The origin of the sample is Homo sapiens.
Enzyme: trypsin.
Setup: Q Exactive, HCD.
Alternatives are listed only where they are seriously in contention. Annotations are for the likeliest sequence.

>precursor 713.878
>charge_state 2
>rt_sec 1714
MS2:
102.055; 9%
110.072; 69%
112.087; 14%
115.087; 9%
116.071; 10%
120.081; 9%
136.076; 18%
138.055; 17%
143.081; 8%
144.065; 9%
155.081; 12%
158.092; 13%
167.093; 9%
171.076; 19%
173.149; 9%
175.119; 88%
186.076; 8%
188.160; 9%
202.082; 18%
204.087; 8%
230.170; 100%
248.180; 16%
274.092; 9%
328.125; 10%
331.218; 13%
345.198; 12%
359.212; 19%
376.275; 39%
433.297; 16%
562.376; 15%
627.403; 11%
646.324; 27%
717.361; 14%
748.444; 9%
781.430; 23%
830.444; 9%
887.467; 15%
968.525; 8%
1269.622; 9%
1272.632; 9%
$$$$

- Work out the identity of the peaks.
  y1 175.12, y7 781.43, b1 359.21, b4 646.32, b5 717.36, b6 830.44, b7 887.47, y1-NH3 158.09, a1 331.22, E immonium 102.06, H immonium 110.07, R-NH3 immonium 112.09, intact tag 230.17

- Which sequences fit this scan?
  [TMT6plex]-EATDAIGHLDR, 0.99

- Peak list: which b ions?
  b1, b4, b5, b6 and b7.

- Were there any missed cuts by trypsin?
  No site was missed.

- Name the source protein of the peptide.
  Interleukin enhancer-binding factor 3 (ILF3, Q12906), residues 298 to 308.

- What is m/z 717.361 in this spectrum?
  The ion b5 accounts for m/z 717.361: the first 5 residues (EATDA), charge 1+.